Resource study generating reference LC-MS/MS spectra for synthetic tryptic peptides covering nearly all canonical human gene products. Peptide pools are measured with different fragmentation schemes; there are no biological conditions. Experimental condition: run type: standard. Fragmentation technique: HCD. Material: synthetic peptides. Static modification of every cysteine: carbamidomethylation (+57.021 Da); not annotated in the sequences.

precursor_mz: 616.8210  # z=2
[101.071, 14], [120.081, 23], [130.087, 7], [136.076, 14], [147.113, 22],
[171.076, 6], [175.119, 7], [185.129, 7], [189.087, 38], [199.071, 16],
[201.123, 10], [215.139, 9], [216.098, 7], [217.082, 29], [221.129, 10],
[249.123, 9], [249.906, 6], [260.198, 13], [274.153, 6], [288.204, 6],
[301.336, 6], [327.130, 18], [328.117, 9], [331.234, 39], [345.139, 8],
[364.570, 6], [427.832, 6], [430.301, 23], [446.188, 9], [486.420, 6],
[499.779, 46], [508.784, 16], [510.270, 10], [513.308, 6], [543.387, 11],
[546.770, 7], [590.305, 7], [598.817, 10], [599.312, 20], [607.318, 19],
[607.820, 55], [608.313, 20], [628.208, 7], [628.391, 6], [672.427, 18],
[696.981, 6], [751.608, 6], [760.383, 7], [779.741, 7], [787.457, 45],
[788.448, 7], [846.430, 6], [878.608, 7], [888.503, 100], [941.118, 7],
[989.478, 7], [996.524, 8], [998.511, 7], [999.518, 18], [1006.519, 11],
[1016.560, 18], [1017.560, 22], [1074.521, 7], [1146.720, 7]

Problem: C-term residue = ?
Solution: K (lysine).

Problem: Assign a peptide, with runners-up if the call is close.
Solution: DTQTDEIVALK, probability 99%

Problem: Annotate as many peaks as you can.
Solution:
101.071 Imm-Q
130.087 y1-NH3
147.113 y1
185.129 int. AL
189.087 a2
199.071 b2-H2O
217.082 b2
260.198 y2
327.130 b3-H2O
328.117 b3-NH3
331.234 y3
345.139 b3
430.301 y4
446.188 b4
499.779 y9-H2O^2
508.784 y9^2
543.387 y5
607.820 p-H2O^2
608.313 p-NH3^2
672.427 y6
787.457 y7
888.503 y8
1016.560 y9
1017.560 y9 isotope

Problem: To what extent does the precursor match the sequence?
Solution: Referenced to the computed m/z of 616.8221, the error is -1.7 ppm.